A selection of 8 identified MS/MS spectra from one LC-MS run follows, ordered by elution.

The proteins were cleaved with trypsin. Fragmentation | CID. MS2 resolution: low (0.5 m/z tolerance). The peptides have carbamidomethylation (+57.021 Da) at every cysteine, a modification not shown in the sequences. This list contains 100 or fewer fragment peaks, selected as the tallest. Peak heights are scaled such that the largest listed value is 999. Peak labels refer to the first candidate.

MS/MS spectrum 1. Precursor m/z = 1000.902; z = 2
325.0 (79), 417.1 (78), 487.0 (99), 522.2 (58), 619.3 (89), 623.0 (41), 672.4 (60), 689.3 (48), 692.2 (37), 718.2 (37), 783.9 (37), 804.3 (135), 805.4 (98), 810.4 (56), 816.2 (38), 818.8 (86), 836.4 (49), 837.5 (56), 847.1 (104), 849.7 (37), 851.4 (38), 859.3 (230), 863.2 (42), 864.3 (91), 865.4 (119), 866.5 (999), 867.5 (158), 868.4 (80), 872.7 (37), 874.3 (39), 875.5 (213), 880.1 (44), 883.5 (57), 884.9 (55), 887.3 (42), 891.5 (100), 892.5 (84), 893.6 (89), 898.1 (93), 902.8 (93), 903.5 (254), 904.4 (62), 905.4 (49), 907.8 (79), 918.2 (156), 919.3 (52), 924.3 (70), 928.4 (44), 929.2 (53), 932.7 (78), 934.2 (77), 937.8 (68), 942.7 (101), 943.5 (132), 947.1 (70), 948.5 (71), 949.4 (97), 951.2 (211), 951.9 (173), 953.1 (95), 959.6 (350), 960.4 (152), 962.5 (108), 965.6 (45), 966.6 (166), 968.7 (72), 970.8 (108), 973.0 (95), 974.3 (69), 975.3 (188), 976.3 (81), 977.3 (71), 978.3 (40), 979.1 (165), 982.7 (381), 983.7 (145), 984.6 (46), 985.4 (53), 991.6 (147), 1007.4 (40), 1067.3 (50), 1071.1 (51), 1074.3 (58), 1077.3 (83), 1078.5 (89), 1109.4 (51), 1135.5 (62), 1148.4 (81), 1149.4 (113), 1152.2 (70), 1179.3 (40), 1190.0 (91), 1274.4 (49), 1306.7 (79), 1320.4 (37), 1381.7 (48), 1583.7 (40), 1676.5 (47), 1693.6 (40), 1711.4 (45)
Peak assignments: 417.1: y5; 619.3: y7 +SD; 804.3: y10 +GGA; 891.5: y11 +S; 1077.3: y13 +AD; 1148.4: y14 +A; 1320.4: y16 +GD; 818.8: y21++; 847.1: y22++ +G; 875.5: y23++ +G; 1109.4: b14; 1381.7: b18; 1583.7: b20 +SD; 672.4: y8-H2O; 874.3: y11-NH3; 866.5: y23-H2O++; 1693.6: b22-H2O; 991.6: p-H2O++
Proposed sequence: SYGGGGGGSGDAADSGGASDGAGGR via the M+1 peak [strong, 90%]

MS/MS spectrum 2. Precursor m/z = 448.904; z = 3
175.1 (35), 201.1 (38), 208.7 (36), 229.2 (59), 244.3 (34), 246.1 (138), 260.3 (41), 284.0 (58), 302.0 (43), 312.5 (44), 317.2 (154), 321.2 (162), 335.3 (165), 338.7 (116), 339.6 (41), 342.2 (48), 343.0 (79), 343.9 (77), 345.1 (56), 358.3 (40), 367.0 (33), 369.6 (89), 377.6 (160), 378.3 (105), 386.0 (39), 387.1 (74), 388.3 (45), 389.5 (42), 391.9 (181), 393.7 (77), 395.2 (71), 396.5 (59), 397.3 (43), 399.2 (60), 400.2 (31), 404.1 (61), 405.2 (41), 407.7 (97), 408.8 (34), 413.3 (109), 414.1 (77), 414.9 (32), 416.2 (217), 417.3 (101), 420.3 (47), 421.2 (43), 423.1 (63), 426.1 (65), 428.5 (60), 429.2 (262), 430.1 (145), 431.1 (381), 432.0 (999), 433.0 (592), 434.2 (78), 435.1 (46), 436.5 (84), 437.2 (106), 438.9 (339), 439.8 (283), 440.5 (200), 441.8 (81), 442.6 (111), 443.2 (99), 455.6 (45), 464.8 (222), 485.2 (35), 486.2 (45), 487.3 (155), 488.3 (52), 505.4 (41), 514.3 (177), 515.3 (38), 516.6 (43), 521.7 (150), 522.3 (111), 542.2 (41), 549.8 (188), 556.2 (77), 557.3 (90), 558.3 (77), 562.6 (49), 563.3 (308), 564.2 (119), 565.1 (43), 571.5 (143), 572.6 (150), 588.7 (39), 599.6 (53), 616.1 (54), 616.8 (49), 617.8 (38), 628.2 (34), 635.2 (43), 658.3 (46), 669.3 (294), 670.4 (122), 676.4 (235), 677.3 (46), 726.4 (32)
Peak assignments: 246.1: y2 +AR; 317.2: y3 +A; 416.2: y4 +V; 487.3: y5 +A; 521.7: y12++; 571.5: y13++ +V; 302.0: b3 +DSV; 429.2: b10++; 464.8: b11++ +A; 514.3: b12++ +V; 549.8: b13++ +A; 488.3: y5 iso1
Proposed sequence: DSVAAEAAAAAVAAR via the M+1 peak [strong, 90%]

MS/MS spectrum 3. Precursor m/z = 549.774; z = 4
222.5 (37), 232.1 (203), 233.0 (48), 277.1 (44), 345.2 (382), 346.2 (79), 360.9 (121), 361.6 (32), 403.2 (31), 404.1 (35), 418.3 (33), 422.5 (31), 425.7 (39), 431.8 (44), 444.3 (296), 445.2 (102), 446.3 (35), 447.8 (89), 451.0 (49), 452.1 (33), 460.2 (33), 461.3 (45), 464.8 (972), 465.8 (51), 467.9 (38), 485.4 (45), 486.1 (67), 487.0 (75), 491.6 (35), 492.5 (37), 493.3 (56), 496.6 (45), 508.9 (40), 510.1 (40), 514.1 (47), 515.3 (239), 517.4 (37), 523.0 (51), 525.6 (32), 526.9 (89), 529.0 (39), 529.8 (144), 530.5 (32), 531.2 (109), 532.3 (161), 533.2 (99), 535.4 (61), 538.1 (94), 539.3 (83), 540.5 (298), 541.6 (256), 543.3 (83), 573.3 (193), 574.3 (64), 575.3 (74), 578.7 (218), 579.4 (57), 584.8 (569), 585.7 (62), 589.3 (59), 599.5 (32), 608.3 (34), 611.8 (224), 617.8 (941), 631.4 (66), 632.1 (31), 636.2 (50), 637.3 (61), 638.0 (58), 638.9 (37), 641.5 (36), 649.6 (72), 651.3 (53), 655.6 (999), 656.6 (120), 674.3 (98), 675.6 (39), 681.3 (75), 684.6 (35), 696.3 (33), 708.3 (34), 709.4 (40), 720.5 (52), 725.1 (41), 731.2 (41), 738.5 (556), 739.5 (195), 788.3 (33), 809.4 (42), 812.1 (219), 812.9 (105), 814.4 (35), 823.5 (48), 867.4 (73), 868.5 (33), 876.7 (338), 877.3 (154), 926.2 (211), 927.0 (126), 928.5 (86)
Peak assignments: 232.1: y2 +GR; 345.2: y3 +L; 444.3: y4 +V; 573.3: y5 +E; 812.1: b15++; 876.7: b16++ +E; 584.8: b16+++; 617.8: b17+++ +V; 655.6: b18+++ +L; 360.9: b7++ or y6++; 738.5: y13++ or b14++; 445.2: y4 iso1; 574.3: y5 iso1
Proposed sequence: VHLGDTPHSLSESDFEVLGR via the M+1 peak [very strong, 99%]

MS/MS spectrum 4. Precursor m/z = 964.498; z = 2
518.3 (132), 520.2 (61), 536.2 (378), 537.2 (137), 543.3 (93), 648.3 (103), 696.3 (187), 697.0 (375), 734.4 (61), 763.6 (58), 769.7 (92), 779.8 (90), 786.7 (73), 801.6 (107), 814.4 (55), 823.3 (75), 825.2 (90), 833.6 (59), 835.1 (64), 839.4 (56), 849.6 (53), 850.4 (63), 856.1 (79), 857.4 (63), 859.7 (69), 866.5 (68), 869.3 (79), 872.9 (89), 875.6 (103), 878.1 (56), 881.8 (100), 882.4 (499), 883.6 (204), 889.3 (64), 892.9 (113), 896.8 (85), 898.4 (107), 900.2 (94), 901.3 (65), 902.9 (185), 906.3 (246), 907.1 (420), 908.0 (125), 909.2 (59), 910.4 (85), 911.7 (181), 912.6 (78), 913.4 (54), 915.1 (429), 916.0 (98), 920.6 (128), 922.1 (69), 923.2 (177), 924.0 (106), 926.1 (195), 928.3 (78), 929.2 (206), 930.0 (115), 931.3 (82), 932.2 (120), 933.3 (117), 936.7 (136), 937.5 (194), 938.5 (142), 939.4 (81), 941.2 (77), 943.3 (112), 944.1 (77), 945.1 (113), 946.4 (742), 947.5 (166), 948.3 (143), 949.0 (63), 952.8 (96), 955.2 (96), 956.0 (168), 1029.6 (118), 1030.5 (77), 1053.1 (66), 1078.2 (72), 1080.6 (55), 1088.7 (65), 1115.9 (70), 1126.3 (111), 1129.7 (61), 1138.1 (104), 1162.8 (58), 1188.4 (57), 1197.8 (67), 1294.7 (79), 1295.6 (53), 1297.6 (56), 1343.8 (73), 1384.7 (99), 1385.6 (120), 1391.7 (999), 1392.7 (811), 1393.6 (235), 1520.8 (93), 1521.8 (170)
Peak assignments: 543.3: y5; 1029.6: y9; 1197.8: y11 +PA; 1294.7: y12 +P; 1391.7: y13 +P; 1520.8: y14 +E; 825.2: y15++ +K; 536.2: b4; 898.4: b8; 1384.7: b12; 518.3: b4-H2O; 1521.8: b14-NH3; 1080.6: a10; 955.2: p-H2O++; 537.2: b4 iso1; 1030.5: y9 iso1; 1295.6: y12 iso1; 1392.7: y13 iso1
Proposed sequence: DYKEPPPAPLFEPGELK via the M+1 peak [very strong, 99%]

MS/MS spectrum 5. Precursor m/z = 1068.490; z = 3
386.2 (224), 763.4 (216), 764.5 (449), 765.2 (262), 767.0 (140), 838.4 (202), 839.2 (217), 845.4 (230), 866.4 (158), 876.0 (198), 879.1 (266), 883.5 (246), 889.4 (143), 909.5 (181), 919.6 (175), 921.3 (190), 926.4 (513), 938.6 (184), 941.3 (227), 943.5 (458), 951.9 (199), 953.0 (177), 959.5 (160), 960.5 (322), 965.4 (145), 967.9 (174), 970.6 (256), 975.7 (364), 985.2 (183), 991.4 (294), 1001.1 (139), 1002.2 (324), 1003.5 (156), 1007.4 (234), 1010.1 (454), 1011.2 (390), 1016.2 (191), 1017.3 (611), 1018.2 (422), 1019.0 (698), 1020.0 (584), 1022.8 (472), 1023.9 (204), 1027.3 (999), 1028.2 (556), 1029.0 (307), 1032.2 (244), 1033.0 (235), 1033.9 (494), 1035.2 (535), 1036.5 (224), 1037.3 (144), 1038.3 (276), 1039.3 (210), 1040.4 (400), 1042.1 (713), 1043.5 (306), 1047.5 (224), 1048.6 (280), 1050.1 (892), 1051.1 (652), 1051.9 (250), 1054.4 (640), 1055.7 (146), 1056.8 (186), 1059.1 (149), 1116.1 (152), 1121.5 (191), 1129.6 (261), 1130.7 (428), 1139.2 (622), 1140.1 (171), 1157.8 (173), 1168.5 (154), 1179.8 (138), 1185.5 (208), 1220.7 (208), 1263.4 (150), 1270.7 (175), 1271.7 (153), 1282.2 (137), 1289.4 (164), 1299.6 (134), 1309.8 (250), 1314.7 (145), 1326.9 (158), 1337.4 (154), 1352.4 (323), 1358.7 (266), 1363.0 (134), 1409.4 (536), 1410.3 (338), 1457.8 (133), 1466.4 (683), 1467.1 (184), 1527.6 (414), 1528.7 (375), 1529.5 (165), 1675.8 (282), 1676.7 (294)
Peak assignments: 386.2: y3 +NPR; 763.4: y6 +TYI; 926.4: y7 +Y; 1054.4: y9 +GA; 1185.5: y10 +M; 1299.6: y11 +N; 1527.6: y13 +PM; 764.5: y13++; 1130.7: y18++; 943.5: b8; 1129.6: b9 +W; 1289.4: b10 +C; 1675.8: b13 +QEE; 838.4: b13++; 1139.2: b19++; 1220.7: b20++ +Y; 1352.4: b22++ +TY; 1409.4: b23++ +I; 1466.4: b24++ +N; 909.5: y7-NH3; 1036.5: y9-H2O; 1168.5: y10-NH3; 1528.7: y13 iso1; 1676.7: b13 iso1
Proposed sequence: RYPNAEIVWCQEEPMNMGAYTYINPR via the M+1 peak [very strong, 99%]

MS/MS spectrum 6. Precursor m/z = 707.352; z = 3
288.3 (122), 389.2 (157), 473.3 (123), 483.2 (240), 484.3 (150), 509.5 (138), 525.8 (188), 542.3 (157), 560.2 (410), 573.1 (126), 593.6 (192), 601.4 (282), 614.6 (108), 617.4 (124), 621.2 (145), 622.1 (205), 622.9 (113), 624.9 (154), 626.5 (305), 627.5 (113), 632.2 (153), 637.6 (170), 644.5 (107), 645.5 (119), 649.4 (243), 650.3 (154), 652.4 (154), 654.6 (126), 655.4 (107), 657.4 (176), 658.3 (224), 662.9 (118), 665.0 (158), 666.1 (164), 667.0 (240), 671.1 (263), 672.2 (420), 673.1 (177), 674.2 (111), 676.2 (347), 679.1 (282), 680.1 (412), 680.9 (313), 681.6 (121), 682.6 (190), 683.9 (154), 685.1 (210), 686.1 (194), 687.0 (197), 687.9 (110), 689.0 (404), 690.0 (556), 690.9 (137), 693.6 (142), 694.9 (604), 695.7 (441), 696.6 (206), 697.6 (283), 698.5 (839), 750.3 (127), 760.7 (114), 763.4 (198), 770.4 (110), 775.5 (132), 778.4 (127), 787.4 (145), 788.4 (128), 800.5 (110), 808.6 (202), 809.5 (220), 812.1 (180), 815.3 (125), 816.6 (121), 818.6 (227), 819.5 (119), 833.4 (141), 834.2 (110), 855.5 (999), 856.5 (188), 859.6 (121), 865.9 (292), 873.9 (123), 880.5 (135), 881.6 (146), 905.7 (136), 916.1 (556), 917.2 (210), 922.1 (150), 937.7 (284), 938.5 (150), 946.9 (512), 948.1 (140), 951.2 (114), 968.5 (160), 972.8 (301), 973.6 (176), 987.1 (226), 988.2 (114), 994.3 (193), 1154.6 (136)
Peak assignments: 288.3: y2 +LR; 473.3: y4 +NA; 601.4: y5 +Q; 672.2: y6 +A; 787.4: y7 +D; 509.5: y9++ +TE; 676.2: y12++ +DSM; 833.4: y15++ +DEA; 946.9: y17++ +IL; 880.5: b16++; 972.8: b18++ +AL; 916.1: b17++ or y8; 673.1: y6 iso1
Proposed sequence: IIILDEADSMTEDAQNALR via the M+2 peak [very strong, 99%]

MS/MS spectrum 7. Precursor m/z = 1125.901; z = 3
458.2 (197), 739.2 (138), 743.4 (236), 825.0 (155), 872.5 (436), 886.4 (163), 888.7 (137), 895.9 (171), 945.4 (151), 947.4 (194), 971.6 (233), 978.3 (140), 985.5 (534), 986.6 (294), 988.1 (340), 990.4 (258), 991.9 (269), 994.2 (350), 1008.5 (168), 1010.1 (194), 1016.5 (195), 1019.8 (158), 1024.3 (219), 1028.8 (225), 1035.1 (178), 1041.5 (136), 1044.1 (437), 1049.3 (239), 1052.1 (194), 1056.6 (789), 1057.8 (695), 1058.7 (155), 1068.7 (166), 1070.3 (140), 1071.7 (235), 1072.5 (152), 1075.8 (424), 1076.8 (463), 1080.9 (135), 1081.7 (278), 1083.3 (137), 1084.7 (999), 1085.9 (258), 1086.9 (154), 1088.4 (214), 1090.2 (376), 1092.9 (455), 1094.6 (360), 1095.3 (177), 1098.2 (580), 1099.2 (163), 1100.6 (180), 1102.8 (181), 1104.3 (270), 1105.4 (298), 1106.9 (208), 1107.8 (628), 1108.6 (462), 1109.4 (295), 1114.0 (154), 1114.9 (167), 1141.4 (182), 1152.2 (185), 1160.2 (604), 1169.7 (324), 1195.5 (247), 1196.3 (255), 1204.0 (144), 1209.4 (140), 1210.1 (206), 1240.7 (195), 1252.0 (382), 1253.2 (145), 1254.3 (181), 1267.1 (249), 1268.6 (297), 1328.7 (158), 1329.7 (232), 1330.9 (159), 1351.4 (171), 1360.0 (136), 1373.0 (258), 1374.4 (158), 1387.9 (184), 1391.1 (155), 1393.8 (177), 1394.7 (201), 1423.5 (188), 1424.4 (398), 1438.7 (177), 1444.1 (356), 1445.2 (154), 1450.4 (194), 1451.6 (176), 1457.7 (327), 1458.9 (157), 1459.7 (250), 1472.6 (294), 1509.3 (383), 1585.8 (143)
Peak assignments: 458.2: y4; 743.4: y7 +DAV; 872.5: y8 +E; 985.5: y9 +L; 1056.6: y10 +A; 1169.7: y11 +I; 1329.7: y12 +C; 1457.7: y14 +GA; 1585.8: y15 +Q; 1092.9: y21++; 1141.4: y22++ +P; 1210.1: y23++ +H; 1387.9: y27++; 1423.5: y28++ +A; 895.9: b18++; 988.1: b20++ +QG; 1160.2: b23++ +ACI; 1195.5: b24++ +A; 1252.0: b25++ +L; 1374.4: b27++ +ED; 1094.6: b11 or b22-H2O++; 1472.6: y29++ or b15-H2O; 986.6: y9 iso1; 1330.9: y12 iso1; 1458.9: y14 iso1
Proposed sequence: GNVCVAGDALHPTTPDLAQGACIALEDAVVLAR via the M+1 peak [strong, 95%]

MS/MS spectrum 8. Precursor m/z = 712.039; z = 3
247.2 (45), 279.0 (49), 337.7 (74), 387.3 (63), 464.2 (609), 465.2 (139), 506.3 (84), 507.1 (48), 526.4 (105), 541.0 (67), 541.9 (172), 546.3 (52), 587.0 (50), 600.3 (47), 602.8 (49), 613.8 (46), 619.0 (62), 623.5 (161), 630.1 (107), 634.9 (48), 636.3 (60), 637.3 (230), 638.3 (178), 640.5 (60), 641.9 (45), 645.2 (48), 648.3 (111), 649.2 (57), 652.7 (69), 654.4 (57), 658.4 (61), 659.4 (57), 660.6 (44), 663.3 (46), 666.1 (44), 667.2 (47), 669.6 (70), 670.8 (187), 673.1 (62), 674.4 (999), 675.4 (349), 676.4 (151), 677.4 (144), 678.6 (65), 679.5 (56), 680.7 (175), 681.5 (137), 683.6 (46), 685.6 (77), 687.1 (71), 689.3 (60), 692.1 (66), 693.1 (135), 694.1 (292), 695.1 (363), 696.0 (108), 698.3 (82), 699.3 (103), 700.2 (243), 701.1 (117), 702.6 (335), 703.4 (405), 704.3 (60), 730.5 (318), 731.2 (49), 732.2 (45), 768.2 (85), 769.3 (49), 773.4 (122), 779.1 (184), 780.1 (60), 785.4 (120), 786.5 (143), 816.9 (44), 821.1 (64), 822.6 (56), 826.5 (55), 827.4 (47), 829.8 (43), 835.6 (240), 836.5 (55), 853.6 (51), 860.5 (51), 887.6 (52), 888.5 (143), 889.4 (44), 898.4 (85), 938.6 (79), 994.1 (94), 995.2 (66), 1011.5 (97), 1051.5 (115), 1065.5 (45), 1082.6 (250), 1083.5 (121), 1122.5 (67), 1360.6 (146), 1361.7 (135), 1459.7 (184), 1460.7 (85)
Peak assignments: 464.2: y4; 674.4: y6 +PI; 337.7: y6++; 773.4: y7 +V; 387.3: y7++; 888.5: y8 +D; 1051.5: y9 +Y; 526.4: y9++; 1122.5: y10 +A; 816.9: y15++; 938.6: y18++ +GGE; 600.3: b6; 898.4: b9 +LNA; 1011.5: b10 +L; 506.3: b10++; 1082.6: b11 +A; 541.9: b11++; 623.5: b12++ +Y; 1360.6: b13 +D; 680.7: b13++; 1459.7: b14 +V; 730.5: b14++; 779.1: b15++ +P; 835.6: b16++ +I; 994.1: b19++ +PGY; 1065.5: b11-NH3; 465.2: y4 iso1; 675.4: y6 iso1; 889.4: y8 iso1; 1083.5: b11 iso1; 1361.7: b13 iso1; 1460.7: b14 iso1
Proposed sequence: WAGGEVLNALAYDVPIPGYK via the M+1 peak [very strong, 99%]